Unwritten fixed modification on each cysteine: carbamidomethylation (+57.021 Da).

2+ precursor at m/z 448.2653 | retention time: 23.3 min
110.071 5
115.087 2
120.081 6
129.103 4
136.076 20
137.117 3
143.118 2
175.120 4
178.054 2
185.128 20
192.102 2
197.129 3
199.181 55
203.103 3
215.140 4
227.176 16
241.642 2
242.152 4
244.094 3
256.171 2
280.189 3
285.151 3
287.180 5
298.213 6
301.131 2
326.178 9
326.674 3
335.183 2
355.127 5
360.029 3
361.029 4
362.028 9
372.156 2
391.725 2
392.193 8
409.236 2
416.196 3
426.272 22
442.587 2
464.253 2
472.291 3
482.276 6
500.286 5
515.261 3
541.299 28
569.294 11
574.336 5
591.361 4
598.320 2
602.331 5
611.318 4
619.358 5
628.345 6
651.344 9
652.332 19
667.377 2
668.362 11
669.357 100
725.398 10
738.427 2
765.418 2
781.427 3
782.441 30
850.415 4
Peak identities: y(1) (185.128); a(2) (199.181); b(2) (227.176); internal LQ (242.152); internal QD (244.094); y(2) (298.213); y(5)-H2O^2+ (326.178); y(5)^2+ (335.183); internal QDQ (372.156); y(6)^2+ (391.725); y(3) (426.272); y(4) (541.299); b(5) (598.320); y(5)-H2O (651.344); y(5)-NH3 (652.332); y(5) (669.357); y(6)-NH3 (765.418); y(6) (782.441)
Leading candidate: LLQDQLR[Label:13C(6)15N(4)]
Probability: 0.99
Monoisotopic mass: 894.5162 Da; Explained intensity: 61%; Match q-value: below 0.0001; Protein: Myosin phosphatase Rho-interacting protein (MPRIP, Q6WCQ1); Position in protein: 699-705; Neutral mass: 894.516 Da

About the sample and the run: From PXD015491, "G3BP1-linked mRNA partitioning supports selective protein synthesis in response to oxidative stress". The specimen is from Homo sapiens. The sample: strain: PC-3; material: cells; extract: streptavidin pull-down of APEX-biotinylated proteins; silac mix: light empty-vector APEX control and heavy APEX-G3BP1. Peptides were generated by digestion with trypsin. Instrument = Orbitrap Fusion Lumos; fragmentation = HCD.